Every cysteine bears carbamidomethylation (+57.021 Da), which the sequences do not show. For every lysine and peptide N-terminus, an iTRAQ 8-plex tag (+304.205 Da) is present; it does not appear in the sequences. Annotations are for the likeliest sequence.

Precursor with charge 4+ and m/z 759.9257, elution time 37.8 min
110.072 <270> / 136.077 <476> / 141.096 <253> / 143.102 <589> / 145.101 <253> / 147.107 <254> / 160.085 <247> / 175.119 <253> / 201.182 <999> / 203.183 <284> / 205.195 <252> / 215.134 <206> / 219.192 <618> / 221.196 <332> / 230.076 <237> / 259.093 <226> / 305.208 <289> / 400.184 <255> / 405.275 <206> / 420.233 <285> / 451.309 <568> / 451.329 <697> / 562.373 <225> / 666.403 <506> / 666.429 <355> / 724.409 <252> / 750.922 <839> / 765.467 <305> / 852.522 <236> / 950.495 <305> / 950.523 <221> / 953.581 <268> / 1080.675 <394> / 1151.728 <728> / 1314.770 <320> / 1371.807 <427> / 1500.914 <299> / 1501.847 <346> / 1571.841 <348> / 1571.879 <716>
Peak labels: 451.309 = y1 +K; 666.403 = y3 +SQ; 765.467 = y4 +V; 852.522 = y5 +S; 1080.675 = b4; 1151.728 = b5 +A; 1314.770 = b6 +Y; 1371.807 = b7 +G; 750.922 = b8 2+ +E; 1571.879 = b9 +A; 950.523 = b12 2+ +VND; 724.409 = y11-H2O 2+; 136.077 = imm. Y; 305.208 = whole tag
Rank 1: KTIEAYGEAVNDLATSVSQK (99%)
Mods: only the fixed ones
Precursor error: -5.6 ppm
Share of listed intensity explained: 41%
Bond coverage: 11 of 19
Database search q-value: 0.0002
Neutral mass: 3035.674 Da

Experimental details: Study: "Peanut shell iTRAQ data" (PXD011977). Sample: Arachis hypogaea. Digested with trypsin. The mass spectrometer was TripleTOF 5600.